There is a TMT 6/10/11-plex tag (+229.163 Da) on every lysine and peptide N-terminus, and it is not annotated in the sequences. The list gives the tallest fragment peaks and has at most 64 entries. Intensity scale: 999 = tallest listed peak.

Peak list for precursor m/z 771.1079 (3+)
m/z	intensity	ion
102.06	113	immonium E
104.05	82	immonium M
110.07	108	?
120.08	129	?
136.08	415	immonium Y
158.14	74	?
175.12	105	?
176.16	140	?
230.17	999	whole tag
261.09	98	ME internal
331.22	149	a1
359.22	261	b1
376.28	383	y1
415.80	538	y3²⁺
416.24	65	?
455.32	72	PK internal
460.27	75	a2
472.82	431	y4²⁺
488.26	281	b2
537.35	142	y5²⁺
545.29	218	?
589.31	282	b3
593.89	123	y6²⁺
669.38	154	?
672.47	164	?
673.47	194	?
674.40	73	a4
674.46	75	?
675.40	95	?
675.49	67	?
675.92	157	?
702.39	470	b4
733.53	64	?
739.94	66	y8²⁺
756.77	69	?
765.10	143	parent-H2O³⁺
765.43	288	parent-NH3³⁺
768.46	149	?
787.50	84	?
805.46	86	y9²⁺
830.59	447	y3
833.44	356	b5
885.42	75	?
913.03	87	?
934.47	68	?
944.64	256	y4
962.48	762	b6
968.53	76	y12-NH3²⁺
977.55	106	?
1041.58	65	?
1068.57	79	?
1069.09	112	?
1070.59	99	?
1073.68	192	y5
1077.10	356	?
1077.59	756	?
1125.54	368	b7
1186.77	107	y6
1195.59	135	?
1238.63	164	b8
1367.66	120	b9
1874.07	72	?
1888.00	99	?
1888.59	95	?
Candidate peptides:
1) EETLMEYLENPKK	confident
Elemental formula: C95[13C]12H174N19[15N]3O31S | Monoisotopic mass: 2310.2750 Da | Backbone bonds with an ion: 11 of 12 | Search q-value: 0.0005 | Precursor neutral mass: 2310.302 Da

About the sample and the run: The protein sample was treated with trypsin for digestion. The experiment used HCD for fragmentation.